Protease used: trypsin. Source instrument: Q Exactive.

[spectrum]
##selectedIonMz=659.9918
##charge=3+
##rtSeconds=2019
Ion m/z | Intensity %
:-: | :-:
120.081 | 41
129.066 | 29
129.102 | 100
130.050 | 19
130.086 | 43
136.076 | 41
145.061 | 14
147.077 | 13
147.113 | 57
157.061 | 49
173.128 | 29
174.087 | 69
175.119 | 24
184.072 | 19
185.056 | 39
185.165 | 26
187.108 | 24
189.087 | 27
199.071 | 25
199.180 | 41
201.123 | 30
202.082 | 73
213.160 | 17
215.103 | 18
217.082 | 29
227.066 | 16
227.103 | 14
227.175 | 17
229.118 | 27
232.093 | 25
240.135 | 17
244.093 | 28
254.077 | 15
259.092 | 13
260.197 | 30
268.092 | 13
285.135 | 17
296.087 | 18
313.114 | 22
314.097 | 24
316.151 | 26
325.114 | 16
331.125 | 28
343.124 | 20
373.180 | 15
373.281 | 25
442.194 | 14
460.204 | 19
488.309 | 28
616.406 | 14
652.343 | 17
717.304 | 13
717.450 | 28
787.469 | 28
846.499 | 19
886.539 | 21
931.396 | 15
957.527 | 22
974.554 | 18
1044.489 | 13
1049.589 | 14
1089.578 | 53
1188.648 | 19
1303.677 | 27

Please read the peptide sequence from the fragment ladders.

The uncharged mass of the precursor at m/z 659.9918 (3+) is 1976.954 Da.

y series, reading in from the C-terminus, initial value water plus a proton (19.018):
y1 147.113: +128.095 = K
y2 260.197: +113.084 = L/I
y3 373.281: +113.084 = L/I
y4 488.309: +115.028 = D
y5 616.406: +128.097 = K
y6 717.450: +101.044 = T
y7 846.499: +129.049 = E
y8 974.554: +128.055 = Q
y9 1089.578: +115.024 = D
y10 1188.648: +99.070 = V
y11 1303.677: +115.029 = D
From the last y ion to the whole peptide (MH+): 674.28 = a gap, not read here

b fragments, read from the N-terminus, starting with one proton (1.007):
b2 202.082: +201.075 = possibly N + S (order not shown)
b3 331.125: +129.043 = E

Given the precursor mass, the b ion at 331.125 and the y ion at 1303.677 break bonds that are 344.17 apart: a gap, not read here

The steps fix <gap 201.075>E<gap 344.17>DVDQETKDLLK, where a mass stands for residues that they leave open. Each L may be isoleucine.

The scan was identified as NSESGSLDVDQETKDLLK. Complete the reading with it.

- NS: calculated 201.075, observed 201.075
- SGSL: calculated 344.170, observed 344.17
The whole peptide comes to 1976.954 Da, against 1976.954 measured.

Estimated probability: 99%
Peaks accounted for: 129.10 y1-H2O; 130.09 y1-NH3; 147.11 y1; 174.09 a2; 184.07 b2-H2O; 185.06 b2-NH3; 202.08 b2; 232.09 internal-SGS; 260.20 y2; 313.11 b3-H2O; 314.10 b3-NH3; 316.15 internal-SLD; 331.13 b3; 373.28 y3; 488.31 y4; 616.41 y5; 652.34 y11++; 717.45 y6; 846.50 y7; 957.53 y8-NH3; 974.55 y8; 1089.58 y9; 1188.65 y10; 1303.68 y11